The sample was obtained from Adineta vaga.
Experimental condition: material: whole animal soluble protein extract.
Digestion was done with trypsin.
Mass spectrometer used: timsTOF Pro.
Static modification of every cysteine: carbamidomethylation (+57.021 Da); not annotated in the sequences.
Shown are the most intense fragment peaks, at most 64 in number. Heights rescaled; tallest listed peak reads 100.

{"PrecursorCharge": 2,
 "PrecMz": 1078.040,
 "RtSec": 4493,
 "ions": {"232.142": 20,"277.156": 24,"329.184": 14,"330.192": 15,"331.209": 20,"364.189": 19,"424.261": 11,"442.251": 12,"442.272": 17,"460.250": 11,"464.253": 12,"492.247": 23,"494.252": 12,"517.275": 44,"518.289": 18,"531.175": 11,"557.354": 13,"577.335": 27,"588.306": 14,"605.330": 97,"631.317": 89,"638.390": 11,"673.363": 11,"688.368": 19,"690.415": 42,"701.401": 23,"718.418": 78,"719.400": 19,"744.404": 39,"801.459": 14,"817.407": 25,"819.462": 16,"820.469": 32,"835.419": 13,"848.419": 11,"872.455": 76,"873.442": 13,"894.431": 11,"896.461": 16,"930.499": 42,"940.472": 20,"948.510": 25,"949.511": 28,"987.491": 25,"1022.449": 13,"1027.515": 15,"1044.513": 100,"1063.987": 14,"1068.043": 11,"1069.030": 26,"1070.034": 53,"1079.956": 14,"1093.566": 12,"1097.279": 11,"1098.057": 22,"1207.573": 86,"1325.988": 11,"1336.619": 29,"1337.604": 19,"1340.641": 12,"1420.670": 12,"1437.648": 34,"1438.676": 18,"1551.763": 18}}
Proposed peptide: not identified